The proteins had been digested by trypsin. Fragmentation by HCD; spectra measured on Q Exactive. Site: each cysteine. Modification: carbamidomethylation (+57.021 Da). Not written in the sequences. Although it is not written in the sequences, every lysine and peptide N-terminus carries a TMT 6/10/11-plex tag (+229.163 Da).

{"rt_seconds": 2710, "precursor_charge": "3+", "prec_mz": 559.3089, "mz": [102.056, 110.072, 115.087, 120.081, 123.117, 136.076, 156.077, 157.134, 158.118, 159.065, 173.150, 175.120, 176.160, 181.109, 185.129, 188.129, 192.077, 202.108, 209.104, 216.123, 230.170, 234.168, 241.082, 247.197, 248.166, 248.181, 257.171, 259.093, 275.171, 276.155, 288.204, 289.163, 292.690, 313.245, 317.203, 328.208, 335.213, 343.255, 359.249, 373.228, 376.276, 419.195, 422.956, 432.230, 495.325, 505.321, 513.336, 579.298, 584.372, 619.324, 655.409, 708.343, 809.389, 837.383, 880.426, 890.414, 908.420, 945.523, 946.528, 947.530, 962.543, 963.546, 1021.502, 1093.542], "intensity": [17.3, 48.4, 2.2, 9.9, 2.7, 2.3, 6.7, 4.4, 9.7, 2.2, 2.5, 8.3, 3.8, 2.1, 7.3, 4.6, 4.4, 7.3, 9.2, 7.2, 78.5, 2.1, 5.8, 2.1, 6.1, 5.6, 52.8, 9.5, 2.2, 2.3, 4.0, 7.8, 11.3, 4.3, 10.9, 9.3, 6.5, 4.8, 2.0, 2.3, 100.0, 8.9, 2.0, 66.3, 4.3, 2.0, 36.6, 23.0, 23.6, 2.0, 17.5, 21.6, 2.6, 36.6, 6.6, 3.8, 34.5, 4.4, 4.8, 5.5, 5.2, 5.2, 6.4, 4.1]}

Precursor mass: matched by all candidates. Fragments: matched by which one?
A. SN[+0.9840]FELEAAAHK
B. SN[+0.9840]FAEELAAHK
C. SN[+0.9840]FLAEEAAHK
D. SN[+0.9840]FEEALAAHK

D, peptide SN[+0.9840]FEEALAAHK. For the b and y ions, the match counts are 12 for A, 12 for B, 11 for C and 14 for D.

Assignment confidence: 99%
Annotated peaks: [(102.056, "E immonium"), (110.072, "H immonium"), (120.081, "F immonium"), (157.134, "int. AL-CO"), (181.109, "int. AH-CO"), (185.129, "int. AL"), (209.104, "int. AH"), (230.170, "cleaved tag"), (241.082, "int. EE-H2O"), (257.171, "y2++"), (259.093, "int. EE"), (292.690, "y3++"), (317.203, "b1"), (328.208, "y4++"), (359.249, "y1-NH3"), (376.276, "y1"), (432.230, "b2"), (495.325, "y2-H2O"), (513.336, "y2"), (579.298, "b3"), (584.372, "y3"), (655.409, "y4"), (708.343, "b4"), (809.389, "a5"), (837.383, "b5"), (880.426, "a6"), (890.414, "b6-H2O"), (908.420, "b6"), (1021.502, "b7")]